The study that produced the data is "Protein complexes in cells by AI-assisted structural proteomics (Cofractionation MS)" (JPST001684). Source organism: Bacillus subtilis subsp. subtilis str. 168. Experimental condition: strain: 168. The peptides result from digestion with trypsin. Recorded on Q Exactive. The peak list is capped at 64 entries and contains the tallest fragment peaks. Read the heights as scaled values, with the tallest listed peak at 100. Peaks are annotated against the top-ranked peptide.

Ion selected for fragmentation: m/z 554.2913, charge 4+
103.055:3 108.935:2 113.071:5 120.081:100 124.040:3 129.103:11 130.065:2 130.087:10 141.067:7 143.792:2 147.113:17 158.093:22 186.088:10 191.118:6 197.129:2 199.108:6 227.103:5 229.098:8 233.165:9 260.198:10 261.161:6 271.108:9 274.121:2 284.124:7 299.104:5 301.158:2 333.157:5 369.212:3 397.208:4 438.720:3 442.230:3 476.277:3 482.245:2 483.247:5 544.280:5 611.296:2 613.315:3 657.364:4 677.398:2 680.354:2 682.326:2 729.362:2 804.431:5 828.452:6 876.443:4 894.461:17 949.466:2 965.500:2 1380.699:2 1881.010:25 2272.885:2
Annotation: y1 147.113 | y2 260.198 | y5 613.315 | y8 894.461 | y9 965.500 | y9 2+ 483.247 | y15 2+ 828.452 | b2 186.088 | b3 333.157 | b7 729.362 | y1-H2O 129.103 | y1-NH3 130.087 | y6-H2O 682.326 | y8-H2O 876.443 | y8-H2O 2+ 438.720 | a2 158.093 | int PE-CO 199.108 | int PE 227.103 | int LF-CO 233.165 | int LF 261.161 | int PEG 284.124 | int PEGL 397.208 | int PEGLF 544.280 | int PEGLFI 657.364 | immonium F 120.081
Rank 1: NAFPEGLFIFLAPPSLSELK with an aluminium ion in place of three protons (+23.958 Da); the site is not settled [40%]